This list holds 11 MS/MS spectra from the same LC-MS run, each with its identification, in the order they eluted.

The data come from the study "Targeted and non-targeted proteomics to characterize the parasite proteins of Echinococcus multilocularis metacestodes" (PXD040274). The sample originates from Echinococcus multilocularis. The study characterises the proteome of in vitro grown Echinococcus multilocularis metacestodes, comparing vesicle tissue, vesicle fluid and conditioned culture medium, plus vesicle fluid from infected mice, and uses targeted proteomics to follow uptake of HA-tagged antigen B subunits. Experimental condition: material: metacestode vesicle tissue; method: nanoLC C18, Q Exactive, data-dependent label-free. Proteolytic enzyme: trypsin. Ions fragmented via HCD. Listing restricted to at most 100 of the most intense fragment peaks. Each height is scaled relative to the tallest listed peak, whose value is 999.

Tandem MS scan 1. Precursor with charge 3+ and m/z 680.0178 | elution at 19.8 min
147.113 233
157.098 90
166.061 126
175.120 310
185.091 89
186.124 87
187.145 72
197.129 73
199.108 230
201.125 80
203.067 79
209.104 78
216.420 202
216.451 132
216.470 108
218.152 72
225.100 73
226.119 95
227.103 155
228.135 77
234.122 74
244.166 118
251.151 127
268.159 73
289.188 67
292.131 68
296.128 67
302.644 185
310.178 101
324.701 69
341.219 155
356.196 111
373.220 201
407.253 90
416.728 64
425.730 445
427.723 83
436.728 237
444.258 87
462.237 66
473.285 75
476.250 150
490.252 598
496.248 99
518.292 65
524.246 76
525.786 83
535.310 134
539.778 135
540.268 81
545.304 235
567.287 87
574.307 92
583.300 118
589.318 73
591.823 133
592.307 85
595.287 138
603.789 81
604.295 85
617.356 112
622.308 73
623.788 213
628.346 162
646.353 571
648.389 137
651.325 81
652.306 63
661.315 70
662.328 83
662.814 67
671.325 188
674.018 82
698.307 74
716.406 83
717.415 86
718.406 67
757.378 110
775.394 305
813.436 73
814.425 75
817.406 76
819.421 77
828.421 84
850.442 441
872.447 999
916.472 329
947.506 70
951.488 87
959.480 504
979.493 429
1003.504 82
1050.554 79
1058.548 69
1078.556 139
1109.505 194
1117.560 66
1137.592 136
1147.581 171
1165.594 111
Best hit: LRHQLSDEVSPETTAPTR with an M+1 precursor
Match confidence: 0.99
Calculated monoisotopic mass: 2036.0287 Da | Matched intensity: 55% | Protein match: Coiled coil helix coiled coil helix (EmuJ_000750300, A0A068YCN1)
Assignments: SP-CO internal at 157.098, y1 at 175.120, SP internal at 185.091, PT internal at 199.108, LS internal at 201.125, SD internal at 203.067, PE internal at 227.103, b4 2+ at 268.159, b5 2+ at 324.701, y3-NH3 at 356.196, y3 at 373.220, b3 at 407.253, b7-H2O 2+ at 416.728, b7 2+ at 425.730, y8-H2O 2+ at 427.723, y8 2+ at 436.728, y4 at 444.258, b8 2+ at 490.252, b4 at 535.310, b9 2+ at 539.778, y5 at 545.304, b10 2+ at 583.300, y6-H2O at 628.346, y6 at 646.353, b5 at 648.389, b6-H2O at 717.415, b6-NH3 at 718.406, y7-H2O at 757.378, y7 at 775.394, b7 at 850.442, y8 at 872.447, y9 at 959.480, b8 at 979.493, y10 at 1058.548, b9 at 1078.556, b10-H2O at 1147.581, b10 at 1165.594

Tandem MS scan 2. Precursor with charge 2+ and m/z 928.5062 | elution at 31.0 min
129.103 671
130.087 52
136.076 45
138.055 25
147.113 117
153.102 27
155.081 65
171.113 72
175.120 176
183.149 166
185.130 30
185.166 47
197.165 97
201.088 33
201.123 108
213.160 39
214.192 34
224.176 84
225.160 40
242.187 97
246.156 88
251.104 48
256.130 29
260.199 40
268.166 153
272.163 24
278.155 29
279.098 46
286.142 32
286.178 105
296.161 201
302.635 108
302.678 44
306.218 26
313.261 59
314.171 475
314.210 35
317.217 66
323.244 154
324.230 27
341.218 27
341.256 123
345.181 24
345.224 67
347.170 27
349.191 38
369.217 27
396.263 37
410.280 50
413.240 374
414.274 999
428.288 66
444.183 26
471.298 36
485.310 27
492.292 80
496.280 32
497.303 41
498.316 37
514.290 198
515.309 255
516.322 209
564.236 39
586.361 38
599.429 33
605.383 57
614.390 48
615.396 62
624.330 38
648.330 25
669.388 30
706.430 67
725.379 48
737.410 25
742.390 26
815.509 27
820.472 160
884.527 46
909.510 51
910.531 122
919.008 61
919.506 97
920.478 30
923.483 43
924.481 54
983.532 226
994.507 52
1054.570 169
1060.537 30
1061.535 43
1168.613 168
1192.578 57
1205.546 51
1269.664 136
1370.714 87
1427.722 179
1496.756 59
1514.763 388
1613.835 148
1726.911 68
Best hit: KLVSGTTNAYNTLFVAR with an M+1 precursor
Match confidence: 0.99
Calculated monoisotopic mass: 1853.9999 Da | Matched intensity: 35% | Protein match: U1 small nuclear ribonucleoprotein 70 kDa (EmuJ_001019100, A0A068YGP8)
Assignments: imm. Y at 136.076, y1 at 175.120, a2 at 214.192, b2-H2O at 224.176, b2-NH3 at 225.160, b2 at 242.187, y2 at 246.156, a3 at 313.261, b3-H2O at 323.244, b3-NH3 at 324.230, b3 at 341.256, y3 at 345.224, b4-H2O at 410.280, b4 at 428.288, b5 at 485.310, y4 at 492.292, b6 at 586.361, y5 at 605.383, b7-H2O at 669.388, y6 at 706.430, y7 at 820.472, prec-H2O 2+ at 919.008, prec-NH3 2+ at 919.506, y8 at 983.532, y9 at 1054.570, y10 at 1168.613, y11 at 1269.664, y12 at 1370.714, y13 at 1427.722, y14-H2O at 1496.756, y14 at 1514.763, y15 at 1613.835, y16 at 1726.911

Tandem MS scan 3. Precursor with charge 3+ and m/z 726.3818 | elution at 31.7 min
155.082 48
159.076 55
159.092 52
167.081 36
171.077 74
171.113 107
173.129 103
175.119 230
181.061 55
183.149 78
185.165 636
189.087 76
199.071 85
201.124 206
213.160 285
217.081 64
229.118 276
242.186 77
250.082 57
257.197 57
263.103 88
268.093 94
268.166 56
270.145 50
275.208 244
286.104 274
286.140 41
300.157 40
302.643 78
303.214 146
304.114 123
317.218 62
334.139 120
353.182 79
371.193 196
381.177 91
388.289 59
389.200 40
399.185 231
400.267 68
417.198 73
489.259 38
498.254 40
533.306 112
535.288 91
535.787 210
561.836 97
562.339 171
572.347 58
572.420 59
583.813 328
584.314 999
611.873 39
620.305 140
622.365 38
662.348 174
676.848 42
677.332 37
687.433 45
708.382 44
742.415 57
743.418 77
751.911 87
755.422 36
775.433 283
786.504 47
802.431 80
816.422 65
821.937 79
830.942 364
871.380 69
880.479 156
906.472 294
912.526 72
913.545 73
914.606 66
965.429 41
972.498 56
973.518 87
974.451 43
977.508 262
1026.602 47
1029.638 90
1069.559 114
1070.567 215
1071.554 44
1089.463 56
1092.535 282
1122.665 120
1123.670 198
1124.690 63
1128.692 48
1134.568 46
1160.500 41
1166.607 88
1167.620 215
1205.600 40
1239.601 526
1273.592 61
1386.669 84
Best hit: ESSLVGTSGDDVDKVDALIKK with an M+1 precursor
Match confidence: 0.99
Calculated monoisotopic mass: 2175.1271 Da | Matched intensity: 21% | Protein match: Spectrin alpha actinin (EmuJ_000151600, A0A087VZH0)
Assignments: a2 at 189.087, b2-H2O at 199.071, b2 at 217.081, y2-H2O at 257.197, y2 at 275.208, b3-H2O at 286.104, b3 at 304.114, y3 at 388.289, a4 at 389.200, b4-H2O at 399.185, b4 at 417.198, b5-H2O at 498.254, y5 at 572.420, y11 2+ at 622.365, y6 at 687.433, y13 2+ at 708.382, y14 2+ at 751.911, y7 at 786.504, y15 2+ at 802.431, y16-H2O 2+ at 821.937, y16 2+ at 830.942, y17 2+ at 880.479, y8 at 914.606, y9 at 1029.638, y10 at 1128.692

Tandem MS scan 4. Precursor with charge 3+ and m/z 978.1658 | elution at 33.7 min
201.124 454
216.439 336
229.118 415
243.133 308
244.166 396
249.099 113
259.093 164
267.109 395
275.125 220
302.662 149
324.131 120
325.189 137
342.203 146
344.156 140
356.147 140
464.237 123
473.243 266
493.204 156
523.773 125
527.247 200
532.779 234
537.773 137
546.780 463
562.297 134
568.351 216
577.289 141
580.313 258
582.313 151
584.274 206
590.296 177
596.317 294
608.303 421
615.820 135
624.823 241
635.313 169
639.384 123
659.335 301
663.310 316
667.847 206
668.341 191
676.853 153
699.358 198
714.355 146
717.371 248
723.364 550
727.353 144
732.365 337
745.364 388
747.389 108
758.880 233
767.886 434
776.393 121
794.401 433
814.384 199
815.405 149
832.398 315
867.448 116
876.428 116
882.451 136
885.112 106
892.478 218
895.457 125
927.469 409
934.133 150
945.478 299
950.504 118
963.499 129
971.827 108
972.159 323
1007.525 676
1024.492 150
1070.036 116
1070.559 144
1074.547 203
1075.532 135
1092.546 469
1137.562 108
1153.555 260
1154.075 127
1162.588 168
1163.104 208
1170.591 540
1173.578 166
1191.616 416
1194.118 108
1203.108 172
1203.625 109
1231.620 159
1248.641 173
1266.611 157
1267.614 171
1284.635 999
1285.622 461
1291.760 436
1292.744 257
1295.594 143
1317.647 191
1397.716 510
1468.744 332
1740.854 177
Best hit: EVLEHHSLFVGSQALNYGRPLGHEEL with an M+1 precursor
Match confidence: 0.99
Calculated monoisotopic mass: 2930.4675 Da | Matched intensity: 71% | Protein match: Reticulocalbin-3 (EmuJ_000781500, A0A068YDE7)
Assignments: a2 at 201.124, b2 at 229.118, y2-H2O at 243.133, EH-H2O internal at 249.099, EE internal at 259.093, EH internal at 267.109, HH internal at 275.125, GHE internal at 324.131, b3 at 342.203, GSQA internal at 344.156, b8-H2O 2+ at 464.237, b8 2+ at 473.243, y4 at 527.247, b9-H2O 2+ at 537.773, b9 2+ at 546.780, y10-NH3 2+ at 577.289, a5 at 580.313, y5 at 584.274, b5-H2O at 590.296, b10 2+ at 596.317, b5 at 608.303, b11-H2O 2+ at 615.820, b11 2+ at 624.823, b12-H2O 2+ at 659.335, PLGHEE internal at 663.310, b12 2+ at 668.341, y12 2+ at 699.358, a6 at 717.371, b13-H2O 2+ at 723.364, b6-H2O at 727.353, b13 2+ at 732.365, b6 at 745.364, b14-H2O 2+ at 758.880, b14 2+ at 767.886, y7-H2O at 776.393, y7 at 794.401, b7-H2O at 814.384, b7 at 832.398, b8-H2O at 927.469, b8 at 945.478, y8 at 950.504, prec-H2O 3+ at 971.827, prec-NH3 3+ at 972.159, y9 at 1007.525, b9-H2O at 1074.547, b9 at 1092.546, y10-NH3 at 1153.555, y21-NH3 2+ at 1154.075, y21 2+ at 1162.588, y10 at 1170.591, b10 at 1191.616, b22-H2O 2+ at 1194.118, b22 2+ at 1203.108, b11 at 1248.641, y11-H2O at 1266.611, y11-NH3 at 1267.614, y11 at 1284.635, b12-H2O at 1317.647, y12 at 1397.716, y13 at 1468.744, y16 at 1740.854

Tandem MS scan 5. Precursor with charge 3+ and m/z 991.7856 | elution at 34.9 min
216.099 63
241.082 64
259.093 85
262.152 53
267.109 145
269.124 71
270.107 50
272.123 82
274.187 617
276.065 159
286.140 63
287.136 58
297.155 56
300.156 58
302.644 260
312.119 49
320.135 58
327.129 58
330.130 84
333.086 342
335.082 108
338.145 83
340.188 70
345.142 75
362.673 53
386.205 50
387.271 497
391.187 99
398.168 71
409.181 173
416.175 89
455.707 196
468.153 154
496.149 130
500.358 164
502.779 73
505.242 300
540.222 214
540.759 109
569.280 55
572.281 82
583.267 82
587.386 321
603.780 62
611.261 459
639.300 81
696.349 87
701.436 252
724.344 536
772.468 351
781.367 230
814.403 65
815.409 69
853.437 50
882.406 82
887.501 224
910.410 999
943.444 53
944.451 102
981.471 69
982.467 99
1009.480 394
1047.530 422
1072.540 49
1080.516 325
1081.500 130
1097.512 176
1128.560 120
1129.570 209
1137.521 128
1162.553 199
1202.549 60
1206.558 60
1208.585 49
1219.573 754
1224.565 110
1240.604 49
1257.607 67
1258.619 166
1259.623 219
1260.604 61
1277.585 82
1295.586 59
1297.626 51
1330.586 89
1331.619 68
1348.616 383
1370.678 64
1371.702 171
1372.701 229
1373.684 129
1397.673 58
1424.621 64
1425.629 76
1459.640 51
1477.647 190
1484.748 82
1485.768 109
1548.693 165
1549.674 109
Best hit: HEAAMALGEVAGSAEAEEGDC(cam)DANSLIVR with an M+1 precursor
Match confidence: 0.99
Calculated monoisotopic mass: 2971.3288 Da | Matched intensity: 71% | Protein match: Deoxyhypusine hydroxylase (A0A068Y6U4)
Assignments: AGS internal at 216.099, EE-H2O internal at 241.082, EE internal at 259.093, b2 at 267.109, EAA internal at 272.123, y2 at 274.187, DC(cam) internal at 276.065, GEV internal at 286.140, AGSA internal at 287.136, LGE internal at 300.156, EAE-H2O internal at 312.119, b3-H2O at 320.135, EAE internal at 330.130, GDC(cam) internal at 333.086, b3 at 338.145, GSAE internal at 345.142, b7 2+ at 362.673, ANSL internal at 386.205, y3 at 387.271, b8 2+ at 391.187, b4 at 409.181, b9 2+ at 455.707, y4 at 500.358, b10 2+ at 505.242, b5 at 540.222, b11 2+ at 540.759, b12 2+ at 569.280, a6 at 583.267, y5 at 587.386, b13-H2O 2+ at 603.780, b6 at 611.261, b14-H2O 2+ at 639.300, a7 at 696.349, y6 at 701.436, b7 at 724.344, y7 at 772.468, b8 at 781.367, y8 at 887.501, b9 at 910.410, b10 at 1009.480, y9 at 1047.530, b11 at 1080.516, b12 at 1137.521, y10 at 1162.553, y11-NH3 at 1202.549, b13-H2O at 1206.558, y11 at 1219.573, b13 at 1224.565, b14-H2O at 1277.585, b14 at 1295.586, y12 at 1348.616, y13-H2O at 1459.640, y13 at 1477.647, y14 at 1548.693

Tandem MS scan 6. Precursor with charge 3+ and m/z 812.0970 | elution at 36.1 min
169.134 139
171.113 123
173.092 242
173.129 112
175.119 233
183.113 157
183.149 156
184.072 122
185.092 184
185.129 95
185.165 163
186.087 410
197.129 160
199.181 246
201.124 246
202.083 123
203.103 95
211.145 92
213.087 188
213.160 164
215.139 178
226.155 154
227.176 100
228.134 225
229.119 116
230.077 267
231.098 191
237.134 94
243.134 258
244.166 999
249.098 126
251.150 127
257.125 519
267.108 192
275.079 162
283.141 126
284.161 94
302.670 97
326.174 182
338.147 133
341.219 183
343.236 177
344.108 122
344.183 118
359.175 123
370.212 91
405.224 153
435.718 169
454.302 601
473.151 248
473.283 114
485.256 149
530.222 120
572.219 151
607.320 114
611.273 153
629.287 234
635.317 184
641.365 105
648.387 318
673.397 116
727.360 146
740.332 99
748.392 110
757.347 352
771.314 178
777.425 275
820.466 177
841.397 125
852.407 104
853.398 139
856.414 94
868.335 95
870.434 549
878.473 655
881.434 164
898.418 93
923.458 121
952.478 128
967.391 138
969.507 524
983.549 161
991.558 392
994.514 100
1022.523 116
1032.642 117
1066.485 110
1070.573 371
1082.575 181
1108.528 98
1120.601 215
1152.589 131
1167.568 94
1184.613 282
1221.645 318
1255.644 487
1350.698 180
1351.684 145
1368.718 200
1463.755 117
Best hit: NDDGKVQIVLETELTEGHPLPK with an M+2 precursor
Match confidence: 0.99
Calculated monoisotopic mass: 2431.2595 Da | Matched intensity: 40% | Protein match: THAP domain containing protein 4 (EmuJ_000567400, A0A068Y7V7)
Assignments: a2 at 202.083, y2-H2O at 226.155, b2 at 230.077, y2 at 244.166, LET-H2O internal at 326.174, VQI internal at 341.219, LET internal at 344.183, GHPL internal at 405.224, b8 2+ at 435.718, y4 at 454.302, b9 2+ at 485.256, b5 at 530.222, b6-H2O at 611.273, b6 at 629.287, y6 at 648.387, b7 at 757.347, y7 at 777.425, b8-NH3 at 853.398, b8 at 870.434, y8 at 878.473, b9-NH3 at 952.478, b9 at 969.507, y9 at 991.558, b10 at 1082.575, y10 at 1120.601, y11 at 1221.645, y12 at 1350.698

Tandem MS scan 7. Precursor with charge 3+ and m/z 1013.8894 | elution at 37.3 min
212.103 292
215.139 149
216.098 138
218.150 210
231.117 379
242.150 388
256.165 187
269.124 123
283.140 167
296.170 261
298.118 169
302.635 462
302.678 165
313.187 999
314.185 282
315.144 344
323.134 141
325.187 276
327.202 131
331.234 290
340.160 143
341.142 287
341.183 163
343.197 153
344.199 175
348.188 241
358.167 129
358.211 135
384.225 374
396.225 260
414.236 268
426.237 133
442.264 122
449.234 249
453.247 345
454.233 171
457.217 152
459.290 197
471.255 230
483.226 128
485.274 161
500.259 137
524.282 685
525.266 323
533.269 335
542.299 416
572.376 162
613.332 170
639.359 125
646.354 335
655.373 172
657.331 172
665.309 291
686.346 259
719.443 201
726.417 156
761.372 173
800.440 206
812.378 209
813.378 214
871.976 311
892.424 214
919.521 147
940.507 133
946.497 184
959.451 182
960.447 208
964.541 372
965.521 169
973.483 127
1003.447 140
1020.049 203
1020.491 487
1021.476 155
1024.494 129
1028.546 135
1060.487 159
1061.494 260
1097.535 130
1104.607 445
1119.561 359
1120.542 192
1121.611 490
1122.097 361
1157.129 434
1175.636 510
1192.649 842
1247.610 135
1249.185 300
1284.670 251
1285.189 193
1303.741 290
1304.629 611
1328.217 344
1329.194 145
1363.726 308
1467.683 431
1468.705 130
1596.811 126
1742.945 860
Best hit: ALQASAIAAWQGKPENVKAGQAEFLQLAK with an M+1 precursor
Match confidence: 0.99
Calculated monoisotopic mass: 3037.6349 Da | Matched intensity: 50%
Assignments: y2 at 218.150, LQ internal at 242.150, AIA internal at 256.165, b3 at 313.187, QGK internal at 314.185, WQ internal at 315.144, AIAA internal at 327.202, y3 at 331.234, ASAI internal at 343.197, b4 at 384.225, y4-NH3 at 442.264, b5-H2O at 453.247, b5-NH3 at 454.233, AAWQ internal at 457.217, y4 at 459.290, b5 at 471.255, WQGK internal at 500.259, b6-H2O at 524.282, b6-NH3 at 525.266, b6 at 542.299, y5 at 572.376, b7 at 655.373, y6 at 719.443, b8 at 726.417, y16 2+ at 871.976, y8 at 919.521, y18 2+ at 964.541, b10-H2O at 965.521, y19-NH3 2+ at 1020.049, y19 2+ at 1028.546, y10 at 1104.607, y20 2+ at 1121.611, y21 2+ at 1157.129, y11 at 1175.636, y22 2+ at 1192.649, y23 2+ at 1249.185, y12 at 1303.741, y25 2+ at 1328.217, y26 2+ at 1363.726, y16 at 1742.945

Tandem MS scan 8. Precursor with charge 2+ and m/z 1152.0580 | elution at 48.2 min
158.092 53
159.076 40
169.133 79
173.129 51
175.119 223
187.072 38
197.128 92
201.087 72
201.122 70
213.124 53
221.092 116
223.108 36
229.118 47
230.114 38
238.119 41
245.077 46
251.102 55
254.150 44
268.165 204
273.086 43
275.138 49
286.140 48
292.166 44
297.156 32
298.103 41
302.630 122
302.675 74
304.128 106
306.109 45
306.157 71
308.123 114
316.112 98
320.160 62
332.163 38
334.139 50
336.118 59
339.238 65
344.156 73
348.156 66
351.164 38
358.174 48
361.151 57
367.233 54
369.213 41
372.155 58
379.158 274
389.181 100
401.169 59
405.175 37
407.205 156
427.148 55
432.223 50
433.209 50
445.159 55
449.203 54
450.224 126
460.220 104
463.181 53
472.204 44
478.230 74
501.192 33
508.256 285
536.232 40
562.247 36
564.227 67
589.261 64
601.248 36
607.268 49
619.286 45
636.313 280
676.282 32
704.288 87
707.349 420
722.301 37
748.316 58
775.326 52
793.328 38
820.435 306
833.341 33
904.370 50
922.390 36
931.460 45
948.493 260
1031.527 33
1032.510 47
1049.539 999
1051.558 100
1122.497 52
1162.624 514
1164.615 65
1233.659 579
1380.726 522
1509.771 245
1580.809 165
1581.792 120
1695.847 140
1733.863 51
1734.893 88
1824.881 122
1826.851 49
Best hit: ASYGVEDAEFAITQLAQTTMR with an M+1 precursor
Match confidence: 0.99
Calculated monoisotopic mass: 2301.0947 Da | Matched intensity: 73% | Protein match: Stomatin protein 2 (EmuJ_000951400, A0A068YHZ2)
Assignments: y1-NH3 at 158.092, b2 at 159.076, y1 at 175.119, DA internal at 187.072, AE internal at 201.087, VE-CO internal at 201.122, YG internal at 221.092, SY-CO internal at 223.108, VE internal at 229.118, TQ internal at 230.114, ED internal at 245.077, SY internal at 251.102, GVE internal at 286.140, EDA-H2O internal at 298.103, b3-H2O at 304.128, y2 at 306.157, SYG internal at 308.123, EDA internal at 316.112, YGV internal at 320.160, AEF internal at 348.156, a4 at 351.164, b4-H2O at 361.151, b4 at 379.158, GVED internal at 401.169, y3 at 407.205, EDAE internal at 445.159, YGVE internal at 449.203, b5-H2O at 460.220, DAEF internal at 463.181, b5 at 478.230, y4 at 508.256, b6-H2O at 589.261, b6 at 607.268, y5-NH3 at 619.286, y5 at 636.313, b7-H2O at 704.288, y6 at 707.349, b7 at 722.301, b8-H2O at 775.326, b8 at 793.328, y7 at 820.435, b9-H2O at 904.370, y8-NH3 at 931.460, y8 at 948.493, y9-H2O at 1031.527, y9-NH3 at 1032.510, y9 at 1049.539, y10 at 1162.624, y11 at 1233.659, y12 at 1380.726, y13 at 1509.771, y14 at 1580.809, y15 at 1695.847, y16 at 1824.881

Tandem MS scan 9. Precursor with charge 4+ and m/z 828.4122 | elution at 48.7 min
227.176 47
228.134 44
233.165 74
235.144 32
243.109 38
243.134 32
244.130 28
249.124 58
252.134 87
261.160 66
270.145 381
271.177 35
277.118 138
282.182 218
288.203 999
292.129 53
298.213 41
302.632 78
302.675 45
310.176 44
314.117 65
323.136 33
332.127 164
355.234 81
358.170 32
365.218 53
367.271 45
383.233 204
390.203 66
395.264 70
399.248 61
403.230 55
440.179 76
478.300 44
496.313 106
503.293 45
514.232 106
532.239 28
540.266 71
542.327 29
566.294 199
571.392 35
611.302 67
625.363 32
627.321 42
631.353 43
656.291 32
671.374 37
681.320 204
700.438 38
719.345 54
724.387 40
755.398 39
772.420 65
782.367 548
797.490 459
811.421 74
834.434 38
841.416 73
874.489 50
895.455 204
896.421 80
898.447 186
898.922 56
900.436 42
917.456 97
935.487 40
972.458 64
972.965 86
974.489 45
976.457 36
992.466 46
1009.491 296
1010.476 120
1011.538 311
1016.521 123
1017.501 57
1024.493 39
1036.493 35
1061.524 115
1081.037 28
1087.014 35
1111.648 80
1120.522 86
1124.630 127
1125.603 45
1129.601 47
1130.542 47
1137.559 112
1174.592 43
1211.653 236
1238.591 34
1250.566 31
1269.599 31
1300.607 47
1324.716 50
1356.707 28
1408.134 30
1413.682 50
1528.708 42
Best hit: TPALIFEYVDNKDFKDLYQNLTDYDIR with an M+1 precursor
Match confidence: 0.95
Close rivals: TPALIFEYVDN(deam)KDFKDLYQNLTDYDIR (0.05)
The 1 Da shift has two readings: isotope or deamidation.
Calculated monoisotopic mass: 3308.6241 Da | Matched intensity: 55% | Protein match: non-specific serine/threonine protein kinase (EmuJ_000457900, A0A068XY46)
Assignments (top candidate): LI internal at 227.176, NL internal at 228.134, IF-CO internal at 233.165, QN internal at 243.109, KD internal at 244.130, FE-CO internal at 249.124, b3-H2O at 252.134, IF internal at 261.160, b3 at 270.145, y2-NH3 at 271.177, FE internal at 277.118, PAL internal at 282.182, y2 at 288.203, YQ internal at 292.129, ALI internal at 298.213, a4 at 355.234, DNK internal at 358.170, b4-H2O at 365.218, b4 at 383.233, IFE internal at 390.203, PALI internal at 395.264, y3 at 403.230, FEY internal at 440.179, b5-H2O at 478.300, b5 at 496.313, y4 at 566.294, b6-H2O at 625.363, PALIFE internal at 671.374, y5 at 681.320, b7 at 772.420, y6 at 782.367, y7 at 895.455, b8 at 935.487, y23 3+ at 976.457, y8-NH3 at 992.466, y8 at 1009.491, y17 2+ at 1081.037, y9-NH3 at 1120.522, y9 at 1137.559, y20 2+ at 1269.599, y10 at 1300.607, y11 at 1413.682, y12 at 1528.708

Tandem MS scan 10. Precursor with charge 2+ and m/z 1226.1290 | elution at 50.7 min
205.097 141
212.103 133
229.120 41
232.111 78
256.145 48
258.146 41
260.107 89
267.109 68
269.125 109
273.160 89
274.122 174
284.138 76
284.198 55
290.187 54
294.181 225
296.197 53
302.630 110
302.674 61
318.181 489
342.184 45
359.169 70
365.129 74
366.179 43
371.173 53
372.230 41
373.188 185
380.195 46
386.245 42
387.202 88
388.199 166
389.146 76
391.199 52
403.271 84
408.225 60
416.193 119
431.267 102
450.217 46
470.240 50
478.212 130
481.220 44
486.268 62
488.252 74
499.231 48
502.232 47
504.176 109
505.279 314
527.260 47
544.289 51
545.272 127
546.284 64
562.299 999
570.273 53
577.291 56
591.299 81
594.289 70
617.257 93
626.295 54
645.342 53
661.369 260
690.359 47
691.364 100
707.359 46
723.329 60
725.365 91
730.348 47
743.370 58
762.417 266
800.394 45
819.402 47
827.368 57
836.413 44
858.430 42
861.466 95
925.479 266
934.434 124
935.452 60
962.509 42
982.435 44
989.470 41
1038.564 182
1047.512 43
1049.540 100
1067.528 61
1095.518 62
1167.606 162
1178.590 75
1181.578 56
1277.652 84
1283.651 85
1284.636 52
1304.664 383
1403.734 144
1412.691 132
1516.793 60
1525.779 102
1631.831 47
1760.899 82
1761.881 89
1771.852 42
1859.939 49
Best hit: FGILC(cam)VEDLVHEIYTVGPNFK with an M+1 precursor
Match confidence: 0.99
Calculated monoisotopic mass: 2449.2352 Da | Matched intensity: 66% | Protein match: Large ribosomal subunit protein uL30 (EmuJ_001122900, A0A068YJL4)
Assignments: b2 at 205.097, PN internal at 212.103, VE internal at 229.120, C(cam)V-CO internal at 232.111, TVG internal at 258.146, C(cam)V internal at 260.107, HE internal at 267.109, GPN internal at 269.125, LC(cam) internal at 274.122, GIL internal at 284.198, a3 at 290.187, y2 at 294.181, b3 at 318.181, PNF internal at 359.169, VHE internal at 366.179, LC(cam)V internal at 373.188, HEI internal at 380.195, y3-NH3 at 391.199, a4 at 403.271, y3 at 408.225, GPNF internal at 416.193, b4 at 431.267, y4-NH3 at 488.252, LC(cam)VE internal at 502.232, C(cam)VED internal at 504.176, y4 at 505.279, y5-NH3 at 545.272, y5 at 562.299, b5 at 591.299, y6 at 661.369, b6 at 690.359, b6 isotope at 691.364, y7 at 762.417, b7 at 819.402, y8 at 925.479, b8 at 934.434, y9 at 1038.564, b9 at 1047.512, y10 at 1167.606, b11 at 1283.651, y11 at 1304.664, y12 at 1403.734, b12 at 1412.691, b13 at 1525.779, y14 at 1631.831, y15 at 1760.899, y16 at 1859.939

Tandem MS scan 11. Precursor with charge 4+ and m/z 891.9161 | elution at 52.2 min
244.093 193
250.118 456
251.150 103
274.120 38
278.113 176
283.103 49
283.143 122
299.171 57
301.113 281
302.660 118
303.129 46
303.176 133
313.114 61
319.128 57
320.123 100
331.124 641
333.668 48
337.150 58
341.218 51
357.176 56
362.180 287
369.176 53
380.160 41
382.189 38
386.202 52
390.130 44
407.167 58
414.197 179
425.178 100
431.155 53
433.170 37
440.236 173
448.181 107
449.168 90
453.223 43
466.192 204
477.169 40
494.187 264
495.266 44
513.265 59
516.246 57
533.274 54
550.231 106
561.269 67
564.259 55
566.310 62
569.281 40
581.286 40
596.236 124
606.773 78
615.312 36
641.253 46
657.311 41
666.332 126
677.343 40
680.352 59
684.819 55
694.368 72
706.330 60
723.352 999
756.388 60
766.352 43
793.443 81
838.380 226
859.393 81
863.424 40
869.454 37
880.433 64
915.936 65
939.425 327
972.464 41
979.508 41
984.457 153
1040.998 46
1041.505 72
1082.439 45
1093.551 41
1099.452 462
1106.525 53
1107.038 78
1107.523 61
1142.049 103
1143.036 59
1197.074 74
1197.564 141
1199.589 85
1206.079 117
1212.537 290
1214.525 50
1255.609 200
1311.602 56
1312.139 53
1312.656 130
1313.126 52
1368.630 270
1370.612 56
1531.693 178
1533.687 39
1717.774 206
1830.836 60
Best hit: SENYFGDQLVQAMIHLWYGVIC(cam)TDGPEHQR with an M+1 precursor
Match confidence: 0.90
Close rivals: SENYFGDQ(deam)LVQAMIHLWYGVIC(cam)TDGPEHQR (0.05)
The 1 Da shift has two readings: isotope or deamidation.
Calculated monoisotopic mass: 3562.6398 Da | Matched intensity: 77% | Protein match: Sarcoplasmic calcium binding protein (EmuJ_000184100, A0A087W0L2)
Assignments (top candidate): EN internal at 244.093, NY-CO internal at 250.118, IH internal at 251.150, IC(cam) internal at 274.120, NY internal at 278.113, VQA internal at 299.171, GDQ internal at 301.113, a3 at 303.129, y2 at 303.176, b3-H2O at 313.114, FGD internal at 320.123, b3 at 331.124, y5 2+ at 333.668, QLV internal at 341.218, DQL internal at 357.176, y6 2+ at 362.180, MIH internal at 382.189, WYG internal at 407.167, GDQL internal at 414.197, NYF internal at 425.178, y3 at 440.236, FGDQ internal at 448.181, a4 at 466.192, b4-NH3 at 477.169, b4 at 494.187, y9 2+ at 550.231, y4 at 569.281, y10 2+ at 606.773, b5 at 641.253, y5 at 666.332, y12 2+ at 684.819, y6-NH3 at 706.330, y6 at 723.352, y13 2+ at 766.352, y7 at 838.380, y14 2+ at 859.393, y15 2+ at 915.936, y8 at 939.425, y16 2+ at 984.457, y17 2+ at 1040.998, y17 2+ isotope at 1041.505, y9-NH3 at 1082.439, y9 at 1099.452, y18 2+ at 1106.525, y19 2+ at 1142.049, y20-H2O 2+ at 1197.074, y20-NH3 2+ at 1197.564, y20 2+ at 1206.079, y10 at 1212.537, y21 2+ at 1255.609, y11 at 1311.602, y22 2+ at 1312.139, b22 2+ at 1313.126, y12 at 1368.630, y13 at 1531.693, y14 at 1717.774, y15 at 1830.836